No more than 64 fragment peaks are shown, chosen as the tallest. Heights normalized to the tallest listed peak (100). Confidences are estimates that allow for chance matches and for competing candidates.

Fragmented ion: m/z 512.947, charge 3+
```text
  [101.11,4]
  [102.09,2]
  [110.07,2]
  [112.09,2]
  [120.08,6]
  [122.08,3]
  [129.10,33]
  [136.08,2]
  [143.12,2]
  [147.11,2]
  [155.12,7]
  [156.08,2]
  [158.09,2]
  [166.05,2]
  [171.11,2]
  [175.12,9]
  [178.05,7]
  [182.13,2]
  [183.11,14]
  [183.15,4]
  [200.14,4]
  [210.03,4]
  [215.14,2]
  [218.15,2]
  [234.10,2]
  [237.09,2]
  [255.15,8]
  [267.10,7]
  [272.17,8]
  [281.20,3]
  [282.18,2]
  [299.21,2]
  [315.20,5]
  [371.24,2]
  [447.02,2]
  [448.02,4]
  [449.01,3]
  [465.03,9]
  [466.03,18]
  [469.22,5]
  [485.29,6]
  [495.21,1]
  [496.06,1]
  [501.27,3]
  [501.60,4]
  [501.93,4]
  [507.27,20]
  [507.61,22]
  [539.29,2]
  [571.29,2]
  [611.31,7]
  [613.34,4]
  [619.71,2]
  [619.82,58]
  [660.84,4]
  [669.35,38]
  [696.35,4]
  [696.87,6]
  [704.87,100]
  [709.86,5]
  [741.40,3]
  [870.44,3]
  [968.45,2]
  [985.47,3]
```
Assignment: KAVPRDEQQNVPR
Conf.: 99%
Bonds covered: 12 of 12 | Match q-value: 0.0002 | Precursor neutral mass: 1535.819 Da | Stretches of unproven order: none
Assignments: 101.11 -> a1, 112.09 -> imm(R-NH3), 143.12 -> AV-CO internal, 158.09 -> y1-NH3, 171.11 -> AV internal, 175.12 -> y1, 182.13 -> b2-H2O, 183.11 -> b2-NH3, 200.14 -> b2, 255.15 -> y2-NH3, 272.17 -> y2, 281.20 -> b3-H2O, 282.18 -> b3-NH3, 299.21 -> b3, 371.24 -> y3, 485.29 -> y4, 507.27 -> parent-NH3³⁺, 507.61 -> parent-NH3³⁺ 13C, 571.29 -> y9²⁺, 611.31 -> y10-NH3²⁺, 613.34 -> y5, 619.82 -> y10²⁺, 660.84 -> y11-NH3²⁺, 669.35 -> y11²⁺, 696.35 -> y12-NH3²⁺, 704.87 -> y12²⁺, 741.40 -> y6, 870.44 -> y7, 968.45 -> y8-NH3, 985.47 -> y8

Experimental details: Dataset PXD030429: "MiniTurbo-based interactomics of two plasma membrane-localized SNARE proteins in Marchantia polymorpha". The sample was prepared from Marchantia polymorpha. For digestion, trypsin was used. Acquisition details: instrument Q Exactive, fragmentation HCD.